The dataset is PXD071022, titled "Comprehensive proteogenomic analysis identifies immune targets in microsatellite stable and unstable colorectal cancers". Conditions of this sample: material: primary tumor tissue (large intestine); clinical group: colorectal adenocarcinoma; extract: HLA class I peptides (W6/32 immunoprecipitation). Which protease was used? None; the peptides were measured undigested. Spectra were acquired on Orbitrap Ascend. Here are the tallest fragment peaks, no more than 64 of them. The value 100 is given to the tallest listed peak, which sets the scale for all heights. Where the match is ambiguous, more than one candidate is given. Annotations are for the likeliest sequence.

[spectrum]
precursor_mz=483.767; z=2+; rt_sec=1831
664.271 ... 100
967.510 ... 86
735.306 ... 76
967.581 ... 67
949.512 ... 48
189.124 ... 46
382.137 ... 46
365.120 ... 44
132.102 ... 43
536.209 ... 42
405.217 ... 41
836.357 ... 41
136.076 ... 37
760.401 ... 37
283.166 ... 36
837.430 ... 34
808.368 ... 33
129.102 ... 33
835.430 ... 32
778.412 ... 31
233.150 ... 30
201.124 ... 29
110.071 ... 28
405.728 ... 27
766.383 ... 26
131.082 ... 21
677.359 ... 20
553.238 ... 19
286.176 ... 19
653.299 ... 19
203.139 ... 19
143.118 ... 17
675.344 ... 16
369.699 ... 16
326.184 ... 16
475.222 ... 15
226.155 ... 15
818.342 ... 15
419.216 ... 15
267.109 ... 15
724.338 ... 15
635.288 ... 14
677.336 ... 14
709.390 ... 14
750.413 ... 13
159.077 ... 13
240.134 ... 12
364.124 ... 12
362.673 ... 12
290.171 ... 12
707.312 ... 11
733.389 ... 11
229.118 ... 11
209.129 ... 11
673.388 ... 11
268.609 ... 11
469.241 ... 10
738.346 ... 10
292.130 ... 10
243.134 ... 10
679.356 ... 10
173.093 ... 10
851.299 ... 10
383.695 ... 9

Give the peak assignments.
132.102 (y1), 189.124 (y2), 290.171 (y3), 709.390 (y7), 677.359 (b6), 778.412 (b7), 835.430 (b8), 240.134 (b2-H2O), 760.401 (b7-H2O), 750.413 (a7), 136.076 (imm(Y))

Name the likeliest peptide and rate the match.
  KEKGYATGL	very strong
Likely interfering peptide: HEDPGQATL (2+), giving 233.150 (y2), 267.109 (b2), 382.137 (b3), 536.209 (b5), 664.271 (b6), 735.306 (b7), 836.357 (b8)